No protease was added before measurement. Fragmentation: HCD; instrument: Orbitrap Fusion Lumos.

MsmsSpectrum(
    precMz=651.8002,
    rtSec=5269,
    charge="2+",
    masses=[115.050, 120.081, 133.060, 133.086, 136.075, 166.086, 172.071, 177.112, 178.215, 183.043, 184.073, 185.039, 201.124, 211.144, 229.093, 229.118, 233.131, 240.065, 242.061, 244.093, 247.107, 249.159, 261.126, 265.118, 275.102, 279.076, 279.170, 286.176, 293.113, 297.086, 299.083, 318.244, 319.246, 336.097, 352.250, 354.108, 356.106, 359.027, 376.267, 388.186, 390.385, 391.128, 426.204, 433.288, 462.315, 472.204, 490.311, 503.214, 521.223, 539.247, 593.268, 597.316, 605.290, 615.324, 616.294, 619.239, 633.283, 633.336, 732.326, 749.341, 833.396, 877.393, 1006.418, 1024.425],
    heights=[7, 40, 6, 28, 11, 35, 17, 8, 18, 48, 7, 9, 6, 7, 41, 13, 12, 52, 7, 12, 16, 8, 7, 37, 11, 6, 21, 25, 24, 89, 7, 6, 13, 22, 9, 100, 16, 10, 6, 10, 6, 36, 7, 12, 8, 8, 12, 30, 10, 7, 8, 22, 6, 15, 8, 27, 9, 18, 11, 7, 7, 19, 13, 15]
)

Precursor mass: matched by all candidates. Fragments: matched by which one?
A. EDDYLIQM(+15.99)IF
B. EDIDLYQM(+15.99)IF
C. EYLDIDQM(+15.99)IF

Candidate C. Number of matched b and y ions: 6 for A, 6 for B and 8 for C.

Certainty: 0.99
Annotated peaks:
- immonium F, 120.081
- immonium Y, 136.075
- y1, 166.086
- a2, 265.118
- b2-H2O, 275.102
- y2, 279.170
- b2, 293.113
- b3-H2O, 388.186
- int DQM(+15.99), 391.128
- y3, 426.204
- int DIDQ, 472.204
- b4-H2O, 503.214
- b4, 521.223
- y5-CH4SO, 605.290
- b5-H2O, 616.294
- b6, 749.341
- y7-CH4SO, 833.396
- b7, 877.393
- b8-H2O, 1006.418
- b8, 1024.425